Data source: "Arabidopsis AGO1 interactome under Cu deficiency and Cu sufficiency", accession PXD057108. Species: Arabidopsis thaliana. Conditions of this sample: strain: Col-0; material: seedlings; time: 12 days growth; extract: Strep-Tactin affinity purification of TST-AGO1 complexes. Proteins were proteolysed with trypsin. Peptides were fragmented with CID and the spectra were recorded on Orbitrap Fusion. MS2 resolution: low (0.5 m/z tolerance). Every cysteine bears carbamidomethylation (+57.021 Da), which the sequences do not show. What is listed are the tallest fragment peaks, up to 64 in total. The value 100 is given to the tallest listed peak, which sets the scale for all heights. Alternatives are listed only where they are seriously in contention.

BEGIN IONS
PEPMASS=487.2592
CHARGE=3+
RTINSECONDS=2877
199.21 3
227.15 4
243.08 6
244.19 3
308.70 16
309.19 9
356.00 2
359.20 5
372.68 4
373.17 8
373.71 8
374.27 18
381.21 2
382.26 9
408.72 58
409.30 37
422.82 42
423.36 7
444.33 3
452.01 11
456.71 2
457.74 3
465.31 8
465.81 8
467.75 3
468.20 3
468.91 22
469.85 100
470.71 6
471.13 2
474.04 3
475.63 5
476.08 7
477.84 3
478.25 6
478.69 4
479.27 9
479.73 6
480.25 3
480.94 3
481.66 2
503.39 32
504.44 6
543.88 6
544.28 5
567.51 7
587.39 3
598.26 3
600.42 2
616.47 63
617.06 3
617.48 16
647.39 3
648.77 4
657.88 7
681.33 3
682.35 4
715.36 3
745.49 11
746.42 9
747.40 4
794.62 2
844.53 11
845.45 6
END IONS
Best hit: YYRDFVLELNK [very strong]
Molecular formula: C69H102N16O19; Mass error: +3.5 ppm; Cleavages seen: 7 of 10; Protein: Caffeoyl-CoA O-methyltransferase 1 (CCOAOMT1, O49499); Residues: 223-233
Explained peaks:
m/z 308.70: y5++
m/z 374.27: y3
m/z 422.82: b6++
m/z 465.31: b3-H2O
m/z 479.27: b7++
m/z 503.39: y4
m/z 504.44: y4 iso1
m/z 543.88: b8++
m/z 567.51: y9++
m/z 598.26: b4
m/z 600.42: b9++
m/z 616.47: y5
m/z 745.49: b5
m/z 844.53: b6
m/z 845.45: b6 iso1